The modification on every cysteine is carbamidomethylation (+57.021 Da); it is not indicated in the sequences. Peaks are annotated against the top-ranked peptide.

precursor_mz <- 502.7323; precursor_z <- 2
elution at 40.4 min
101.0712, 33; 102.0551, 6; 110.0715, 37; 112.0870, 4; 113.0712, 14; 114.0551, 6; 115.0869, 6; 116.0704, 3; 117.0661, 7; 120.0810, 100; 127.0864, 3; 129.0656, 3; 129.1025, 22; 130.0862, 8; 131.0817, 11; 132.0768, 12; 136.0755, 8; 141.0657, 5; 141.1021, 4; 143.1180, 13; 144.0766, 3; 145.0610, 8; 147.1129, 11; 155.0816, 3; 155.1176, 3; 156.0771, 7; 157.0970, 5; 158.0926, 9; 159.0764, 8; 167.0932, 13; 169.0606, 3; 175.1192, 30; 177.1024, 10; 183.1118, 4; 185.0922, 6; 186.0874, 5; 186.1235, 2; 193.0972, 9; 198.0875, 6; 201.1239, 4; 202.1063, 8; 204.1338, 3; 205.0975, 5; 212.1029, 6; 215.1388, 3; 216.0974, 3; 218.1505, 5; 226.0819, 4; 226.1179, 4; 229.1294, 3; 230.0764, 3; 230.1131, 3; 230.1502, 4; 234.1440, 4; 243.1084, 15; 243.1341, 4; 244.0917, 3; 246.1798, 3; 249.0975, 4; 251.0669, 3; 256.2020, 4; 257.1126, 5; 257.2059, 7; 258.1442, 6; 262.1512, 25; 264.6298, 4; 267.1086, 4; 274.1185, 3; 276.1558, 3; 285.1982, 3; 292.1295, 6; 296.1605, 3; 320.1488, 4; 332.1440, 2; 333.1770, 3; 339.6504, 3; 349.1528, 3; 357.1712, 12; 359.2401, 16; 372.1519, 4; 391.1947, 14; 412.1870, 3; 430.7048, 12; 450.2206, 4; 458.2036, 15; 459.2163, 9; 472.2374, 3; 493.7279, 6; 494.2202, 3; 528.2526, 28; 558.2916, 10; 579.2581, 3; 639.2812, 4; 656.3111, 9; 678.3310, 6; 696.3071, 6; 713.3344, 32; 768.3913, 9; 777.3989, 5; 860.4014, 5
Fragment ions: 175.1192 -> y1 | 262.1512 -> y2 | 391.1947 -> y3 | 528.2526 -> y4 | 264.6298 -> y4 2+ | 656.3111 -> y5 | 713.3344 -> y6 | 357.1712 -> y6 2+ | 860.4014 -> y7 | 430.7048 -> y7 2+ | 459.2163 -> y8 2+ | 145.0610 -> b2 | 292.1295 -> b3 | 349.1528 -> b4 | 158.0926 -> y1-NH3 | 639.2812 -> y5-NH3 | 320.1488 -> y5-NH3 2+ | 696.3071 -> y6-NH3 | 274.1185 -> b3-H2O | 117.0661 -> a2 | 493.7279 -> parent-H2O 2+ | 494.2202 -> parent-NH3 2+ | 177.1024 -> internal GF-CO | 186.0874 -> internal GQ | 205.0975 -> internal GF | 249.0975 -> internal HE-H2O | 267.1086 -> internal HE | 101.0712 -> Imm-Q | 102.0551 -> Imm-E | 110.0715 -> Imm-H | 112.0870 -> Imm-R-NH3 | 120.0810 -> Imm-F
Best match: SGFGQHESR
Probability correct: 99%
Formula: C41H61N15O15; Calculated monoisotopic mass: 1003.4472 Da; Precursor mass error: +2.9 ppm; Explained intensity: 53%; Backbone bonds with an ion: 8 of 8; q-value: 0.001; From protein: Filaggrin-2 (FLG2, Q5D862); Organism: Homo sapiens; Measured neutral mass: 1003.450 Da; Termini: one end was not made by the enzyme

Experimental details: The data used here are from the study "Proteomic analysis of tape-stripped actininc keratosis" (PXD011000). The origin of the sample is Homo sapiens. Sample conditions: material: skin stratum corneum (tape strip); clinical group: actinic keratosis lesion. Peptides were generated by digestion with trypsin. Peptides were fragmented with HCD and the spectra were recorded on Q Exactive.